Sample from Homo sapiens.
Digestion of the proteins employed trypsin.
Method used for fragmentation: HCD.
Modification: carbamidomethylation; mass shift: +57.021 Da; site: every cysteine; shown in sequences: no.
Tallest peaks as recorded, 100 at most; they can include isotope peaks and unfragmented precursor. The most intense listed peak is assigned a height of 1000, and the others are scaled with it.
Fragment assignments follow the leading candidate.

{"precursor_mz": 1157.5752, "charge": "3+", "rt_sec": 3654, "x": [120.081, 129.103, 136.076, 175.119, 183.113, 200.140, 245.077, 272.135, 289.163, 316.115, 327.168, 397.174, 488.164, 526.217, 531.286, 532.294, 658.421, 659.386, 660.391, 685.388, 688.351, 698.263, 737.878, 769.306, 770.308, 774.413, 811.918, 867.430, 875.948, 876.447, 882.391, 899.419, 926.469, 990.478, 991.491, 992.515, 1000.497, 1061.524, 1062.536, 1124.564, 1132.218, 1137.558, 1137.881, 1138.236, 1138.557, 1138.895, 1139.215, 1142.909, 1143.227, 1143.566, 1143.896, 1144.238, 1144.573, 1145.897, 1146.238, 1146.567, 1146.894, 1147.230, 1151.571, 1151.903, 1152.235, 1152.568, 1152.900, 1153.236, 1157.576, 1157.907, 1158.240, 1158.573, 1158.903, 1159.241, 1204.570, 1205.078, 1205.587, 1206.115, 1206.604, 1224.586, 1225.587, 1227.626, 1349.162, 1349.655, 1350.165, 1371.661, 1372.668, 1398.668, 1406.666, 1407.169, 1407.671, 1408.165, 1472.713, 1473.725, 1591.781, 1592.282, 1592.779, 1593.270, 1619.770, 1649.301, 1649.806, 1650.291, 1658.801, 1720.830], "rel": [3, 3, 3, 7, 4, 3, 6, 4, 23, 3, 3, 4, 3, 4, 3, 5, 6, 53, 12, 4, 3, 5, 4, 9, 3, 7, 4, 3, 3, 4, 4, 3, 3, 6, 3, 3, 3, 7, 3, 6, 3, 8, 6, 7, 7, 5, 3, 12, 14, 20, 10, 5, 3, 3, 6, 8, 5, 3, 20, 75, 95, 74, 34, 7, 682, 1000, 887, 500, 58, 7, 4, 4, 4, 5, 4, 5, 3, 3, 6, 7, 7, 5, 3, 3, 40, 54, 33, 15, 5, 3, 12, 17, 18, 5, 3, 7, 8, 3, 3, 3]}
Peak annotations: 175.12 y1 +R, 289.16 y2 +N, 531.29 y4 +LE, 659.39 y5 +K, 774.41 y6 +D, 990.48 y8 +SE, 1061.52 y9 +A, 1224.59 y10 +Y, 1371.66 y11 +F, 1472.71 y12 +T, 1619.77 y13 +F, 1720.83 y14 +T, 1204.57 y21^2+, 532.29 b8^2+, 811.92 b14^2+, 875.95 b15^2+ +Q, 926.47 b16^2+ +T, 1349.16 b23^2+, 1406.67 b24^2+ +D, 1591.78 b27^2+ +KLE, 272.14 y2-NH3, 688.35 b12-NH3^2+, 737.88 b13-NH3^2+, 867.43 b15-NH3^2+, 1151.57 p-H2O^3+, 1151.90 p-NH3^3+, 1157.58 p^3+, 245.08 internal-ED, 120.08 Imm-F, 136.08 Imm-Y, 660.39 y5 M+1, 876.45 b15^2+ M+1, 1062.54 y9 M+1, 1152.24 p-NH3^3+ M+1, 1152.57 p-NH3^3+ M+2, 1152.90 p-NH3^3+ M+3, 1157.91 p^3+ M+1, 1158.24 p^3+ M+2, 1158.57 p^3+ M+3, 1205.08 y21^2+ M+1, 1205.59 y21^2+ M+2, 1225.59 y10 M+1, 1349.66 b23^2+ M+1, 1350.17 b23^2+ M+2, 1372.67 y11 M+1, 1407.17 b24^2+ M+1, 1407.67 b24^2+ M+2, 1408.17 b24^2+ M+3, 1473.73 y12 M+1, 1592.28 b27^2+ M+1, 1592.78 b27^2+ M+2, 1593.27 b27^2+ M+3
What it could be:
  (-17.03)-QLHREFLRAGSNVMQTFTFYASEDKLENR [99%]
Elemental formula: C153H232N44O47S
Calculated mass: 3469.6837 Da
Precursor mass error: +5.8 ppm
Matched intensity: 92%
Backbone bonds with an ion: 14 of 28
Organism: Homo sapiens
Measured neutral mass: 3469.704 Da
Order not shown by the fragments: Q1-R8, A9-M14, S22-E23, L26-E27